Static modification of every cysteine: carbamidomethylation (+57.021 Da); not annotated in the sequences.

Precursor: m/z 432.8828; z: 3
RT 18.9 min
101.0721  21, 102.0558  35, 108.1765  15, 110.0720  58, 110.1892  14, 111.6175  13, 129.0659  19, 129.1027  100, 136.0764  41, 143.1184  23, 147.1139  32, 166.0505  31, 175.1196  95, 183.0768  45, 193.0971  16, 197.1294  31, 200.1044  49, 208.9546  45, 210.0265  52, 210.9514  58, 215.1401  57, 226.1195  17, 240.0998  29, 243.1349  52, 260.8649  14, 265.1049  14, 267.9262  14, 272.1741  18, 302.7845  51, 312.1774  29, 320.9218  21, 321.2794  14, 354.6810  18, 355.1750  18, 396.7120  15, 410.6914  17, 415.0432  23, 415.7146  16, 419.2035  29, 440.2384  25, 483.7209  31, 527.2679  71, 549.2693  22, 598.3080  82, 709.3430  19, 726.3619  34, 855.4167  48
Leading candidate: AQLEEQASQHR
Reliability: 0.99
Formula: C52H85N19O20 | Calculated mass: 1295.6218 Da | Error: +3.7 ppm | Matched intensity: 53% | Cleavages seen: 8 of 10 | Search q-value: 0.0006 | Organism: Rattus norvegicus | Neutral mass: 1295.627 Da | Order not shown by the fragments: A1-Q2, L3-E4
Fragment ions:
101.0721: imm. Q
102.0558: imm. E
110.0720: imm. H
175.1196: y1
183.0768: b2-NH3
200.1044: b2
215.1401: int LE-CO
243.1349: int LE
312.1774: y2
354.6810: y6-H2O^2
355.1750: y6-NH3^2
419.2035: y7-H2O^2
440.2384: y3
483.7209: y8-H2O^2
527.2679: y4
549.2693: y9^2
598.3080: y5
709.3430: y6-NH3
726.3619: y6
855.4167: y7

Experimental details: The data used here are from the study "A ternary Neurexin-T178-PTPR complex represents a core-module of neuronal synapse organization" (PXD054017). The study covers Mus musculus and Rattus norvegicus. The proteins were cleaved with trypsin. How were the ions fragmented? By HCD.